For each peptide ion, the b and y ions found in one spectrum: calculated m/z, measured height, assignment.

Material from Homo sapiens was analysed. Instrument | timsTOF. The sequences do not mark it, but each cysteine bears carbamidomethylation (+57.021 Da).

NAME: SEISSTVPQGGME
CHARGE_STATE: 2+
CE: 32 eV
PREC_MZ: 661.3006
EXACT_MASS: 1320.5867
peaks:
618.255 <100> "y_6",
393.144 <49> "y_4",
801.399 <38> "b_8",
605.278 <32> "b_6",
417.198 <29> "b_4",
330.166 <29> "b_3",
704.346 <24> "b_7",
521.202 <22> "y_5",
1043.500 <21> "b_11",
504.230 <21> "b_5",
717.324 <18> "y_7"

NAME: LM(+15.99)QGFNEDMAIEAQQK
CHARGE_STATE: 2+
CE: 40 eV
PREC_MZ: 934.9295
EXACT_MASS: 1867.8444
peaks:
403.230 <100> "y_3",
787.431 <76> "y_7",
1276.584 <68> "y_11",
474.267 <66> "y_4",
836.361 <64> "b_7",
1082.428 <60> "b_9",
603.310 <53> "y_5",
716.394 <53> "y_6",
707.318 <49> "b_6",
1153.465 <48> "b_10",
446.207 <46> "b_4",
1162.541 <42> "y_10",
1266.549 <40> "b_11",
1608.732 <40> "y_14",
1480.674 <38> "y_13",
1033.498 <30> "y_9",
593.275 <25> "b_5"

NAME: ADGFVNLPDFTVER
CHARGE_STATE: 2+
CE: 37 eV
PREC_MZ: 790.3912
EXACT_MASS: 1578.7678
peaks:
504.278 <100> "y_4",
766.373 <57> "y_6",
863.426 <55> "y_7",
391.161 <48> "b_4",
717.357 <48> "b_7",
490.230 <42> "b_5",
1090.553 <42> "y_9",
403.230 <41> "y_3",
651.346 <37> "y_5",
304.162 <34> "y_2",
604.273 <34> "b_6",
1189.621 <26> "y_10",
244.093 <21> "b_3",
814.409 <21> "b_8",
976.510 <10> "y_8"

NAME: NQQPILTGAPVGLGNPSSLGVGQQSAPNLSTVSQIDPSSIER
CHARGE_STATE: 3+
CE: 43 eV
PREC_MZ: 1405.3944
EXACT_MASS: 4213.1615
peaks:
1377.699 <100> "y_27(2+)",
1131.564 <94> "y_10",
1107.553 <92> "y_21(2+)",
803.389 <69> "y_7",
1285.656 <68> "y_25(2+)",
923.495 <65> "b_9",
871.950 <63> "y_16(2+)",
1646.344 <62> "y_33(2+)",
504.278 <55> "y_4",
694.388 <51> "b_6",
1418.712 <51> "y_13",
1460.786 <43> "b_15",
907.468 <41> "y_17(2+)",
688.362 <40> "y_6",
1119.616 <39> "b_11",
1185.598 <34> "y_23(2+)"

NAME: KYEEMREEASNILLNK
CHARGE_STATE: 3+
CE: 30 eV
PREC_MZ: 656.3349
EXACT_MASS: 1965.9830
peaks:
838.420 <100> "y_14(2+)",
709.377 <93> "y_12(2+)",
740.840 <92> "b_12(2+)",
684.298 <60> "b_11(2+)",
548.242 <59> "b_8(2+)",
261.156 <56> "y_2",
773.898 <54> "y_13(2+)",
797.383 <45> "b_13(2+)",
374.240 <44> "y_3",
910.946 <41> "b_15(2+)",
919.951 <41> "y_15(2+)",
583.761 <39> "b_9(2+)",
853.925 <39> "b_14(2+)",
801.483 <31> "y_7",
550.251 <30> "b_4",
1130.605 <29> "y_10",
1095.478 <28> "b_8",
714.451 <23> "y_6",
421.208 <23> "b_3",
1367.590 <22> "b_11",
487.324 <20> "y_4",
681.291 <19> "b_5",
872.520 <16> "y_8"

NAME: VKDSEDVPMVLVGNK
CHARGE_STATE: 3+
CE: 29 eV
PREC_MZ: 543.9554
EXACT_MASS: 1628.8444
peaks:
429.249 <100> "y_8(2+)",
773.368 <92> "b_7",
478.784 <64> "y_9(2+)",
337.653 <55> "b_6(2+)",
417.246 <43> "y_4",
530.330 <42> "y_5",
629.398 <36> "y_6",
261.156 <32> "y_2",
760.439 <32> "y_7",
1213.613 <29> "b_11",
674.299 <26> "b_6",
318.177 <24> "y_3",
559.272 <20> "b_5",
857.491 <17> "y_8",
1001.461 <14> "b_9"

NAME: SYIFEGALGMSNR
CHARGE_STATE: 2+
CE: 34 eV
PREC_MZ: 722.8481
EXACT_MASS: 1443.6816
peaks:
564.256 <100> "y_5",
805.398 <98> "y_8",
677.340 <71> "y_6",
364.187 <60> "b_3",
934.441 <56> "y_9",
251.103 <55> "b_2",
938.462 <53> "b_9",
748.377 <50> "y_7",
511.255 <43> "b_4",
640.298 <32> "b_5",
1194.594 <32> "y_11",
507.234 <30> "y_4",
881.440 <27> "b_8",
697.319 <26> "b_6",
376.194 <23> "y_3",
1081.510 <20> "y_10",
768.356 <20> "b_7"

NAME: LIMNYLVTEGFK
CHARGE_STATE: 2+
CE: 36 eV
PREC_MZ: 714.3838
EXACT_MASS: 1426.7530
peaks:
793.445 <100> "y_7",
680.361 <90> "y_6",
1201.592 <69> "y_10",
581.293 <51> "y_5",
358.216 <50> "b_3",
635.322 <41> "b_5",
956.509 <30> "y_8",
351.203 <29> "y_3",
472.259 <29> "b_4",
480.245 <28> "y_4",
227.175 <27> "b_2",
1070.552 <26> "y_9",
1314.676 <19> "y_11",
748.406 <19> "b_6",
847.475 <15> "b_7",
948.522 <9> "b_8"

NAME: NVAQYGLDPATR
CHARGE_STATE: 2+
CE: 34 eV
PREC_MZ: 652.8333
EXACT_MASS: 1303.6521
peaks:
444.257 <100> "y_4",
892.452 <86> "y_8",
729.389 <72> "y_7",
1091.548 <42> "y_10",
559.283 <32> "y_5",
1020.511 <30> "y_9",
285.156 <22> "b_3",
413.214 <22> "b_4",
672.367 <17> "y_6",
576.278 <14> "b_5",
214.119 <12> "b_2",
347.204 <8> "y_3",
746.383 <7> "b_7",
1029.500 <5> "b_10",
861.410 <4> "b_8",
633.299 <3> "b_6",
276.167 <2> "y_2",
1190.616 <2> "y_11"

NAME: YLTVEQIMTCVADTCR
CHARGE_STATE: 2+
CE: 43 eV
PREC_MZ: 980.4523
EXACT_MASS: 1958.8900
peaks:
436.197 <100> "y_3",
622.261 <85> "y_5",
551.224 <76> "y_4",
982.408 <61> "y_8",
1409.680 <59> "b_12",
277.155 <55> "b_2",
847.456 <53> "b_7",
978.496 <53> "b_8",
721.330 <52> "y_6",
378.202 <52> "b_3",
1226.533 <51> "y_10",
606.313 <50> "b_5",
734.372 <49> "b_6",
477.271 <48> "b_4",
1338.643 <46> "b_11",
1113.449 <35> "y_9",
881.360 <34> "y_7",
335.150 <33> "y_2",
1483.634 <33> "y_12",
1079.544 <22> "b_9",
1354.591 <21> "y_11",
1683.750 <18> "y_14"

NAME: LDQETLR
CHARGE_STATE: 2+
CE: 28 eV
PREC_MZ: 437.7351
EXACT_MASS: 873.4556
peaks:
761.379 <100> "y_6",
646.352 <97> "y_5",
518.293 <67> "y_4",
389.251 <46> "y_3",
229.118 <29> "b_2",
288.203 <28> "y_2",
357.177 <22> "b_3",
486.219 <19> "b_4",
587.267 <17> "b_5",
700.351 <13> "b_6"

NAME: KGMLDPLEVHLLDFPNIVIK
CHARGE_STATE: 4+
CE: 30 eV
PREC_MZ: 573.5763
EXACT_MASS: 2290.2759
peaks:
731.392 <100> "b_13(2+)",
910.474 <89> "b_16(2+)",
560.795 <77> "b_10(2+)",
768.943 <77> "y_13(2+)",
342.226 <68> "y_6(2+)",
430.248 <63> "b_4",
317.164 <60> "b_3",
586.392 <60> "y_5",
830.513 <59> "y_7",
983.523 <56> "b_9",
472.349 <55> "y_4",
359.265 <49> "y_3",
945.540 <45> "y_8",
1058.625 <43> "y_9",
804.926 <42> "b_14(2+)",
683.445 <35> "y_6",
545.275 <32> "b_5",
704.422 <28> "y_12(2+)",
642.328 <25> "b_6"

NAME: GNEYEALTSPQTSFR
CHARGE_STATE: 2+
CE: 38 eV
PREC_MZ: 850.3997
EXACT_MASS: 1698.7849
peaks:
923.458 <100> "y_8",
322.187 <51> "y_2",
664.257 <46> "b_6",
1107.579 <45> "y_10",
735.378 <44> "y_6",
777.341 <42> "b_7",
593.220 <41> "b_5",
822.410 <34> "y_7",
510.267 <33> "y_4",
1399.685 <32> "y_12",
965.421 <27> "b_9",
878.389 <26> "b_8",
1036.542 <20> "y_9",
1236.622 <19> "y_11"

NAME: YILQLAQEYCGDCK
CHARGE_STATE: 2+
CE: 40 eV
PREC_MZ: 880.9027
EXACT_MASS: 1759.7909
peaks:
639.223 <100> "y_5",
1130.424 <69> "y_9",
931.328 <61> "y_7",
307.143 <60> "y_2",
390.239 <52> "b_3",
959.520 <46> "b_8",
1059.387 <46> "y_8",
802.286 <45> "y_6",
479.192 <39> "y_4",
702.419 <39> "b_6",
830.477 <39> "b_7",
1243.508 <39> "y_10",
1371.567 <38> "y_11",
1484.651 <34> "y_12",
422.170 <31> "y_3",
277.155 <30> "b_2",
631.381 <26> "b_5",
1282.614 <23> "b_10",
518.297 <19> "b_4"